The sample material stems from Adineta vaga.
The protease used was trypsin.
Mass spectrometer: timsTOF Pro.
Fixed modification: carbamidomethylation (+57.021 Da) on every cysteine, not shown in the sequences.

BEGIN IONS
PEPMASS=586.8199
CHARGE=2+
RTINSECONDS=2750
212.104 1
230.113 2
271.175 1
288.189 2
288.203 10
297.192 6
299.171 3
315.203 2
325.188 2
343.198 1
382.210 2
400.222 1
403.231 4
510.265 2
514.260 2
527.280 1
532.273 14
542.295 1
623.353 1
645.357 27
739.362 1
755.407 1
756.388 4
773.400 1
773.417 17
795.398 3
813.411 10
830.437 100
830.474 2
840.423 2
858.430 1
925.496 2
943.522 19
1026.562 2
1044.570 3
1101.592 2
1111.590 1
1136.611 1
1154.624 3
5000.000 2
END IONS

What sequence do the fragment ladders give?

The precursor ion (m/z 586.8199, charge 2+) has a neutral mass of 1171.625 Da.

y series, C-terminal end first, starting from the mass of water plus a proton (19.018):
y2 288.203: +269.185 = a gap that could be L/I + R
y3 403.231: +115.028 = D
y4 532.273: +129.042 = E
y5 645.357: +113.084 = L/I
y6 773.417: +128.060 = Q
y7 830.437: +57.020 = G
y8 943.522: +113.085 = L/I
y9 1044.570: +101.048 = T
y10 1101.592: +57.022 = G
Delta (MH+ - last y): 71.04 = A

In the b series, reading runs from the N-terminus and begins at a proton (1.007):
b? 230.113: +229.106 = a gap that could be Q + T
b? 343.198: +113.085 = L/I
b? 400.222: +57.024 = G

The steps fix AGTLGQLED{269.185}, where a mass stands for residues that they leave open. Mass does not tell L from I, so L stands for either.

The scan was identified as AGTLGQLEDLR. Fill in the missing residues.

LR accounts for the 269.185 gap (calc. 269.185).
Total: 1171.620 Da calculated, 1171.625 Da from the precursor.

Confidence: confident, 99%
Peak annotations:
mz,ion
212.104,b3-H2O+
230.113,b3+
271.175,y2-NH3+
288.203,y2+
299.171,internal LGQ
315.203,a4+
325.188,b4-H2O+
343.198,b4+
382.210,b5-H2O+
400.222,b5+
403.231,y3+
510.265,b6-H2O+
514.260,y4-H2O+
532.273,y4+
542.295,y10-H2O++
623.353,b7-H2O+
645.357,y5+
755.407,y6-H2O+
756.388,y6-NH3+
773.417,y6+
813.411,y7-NH3+
830.437,y7+
943.522,y8+
1026.562,y9-H2O+
1044.570,y9+
1101.592,y10+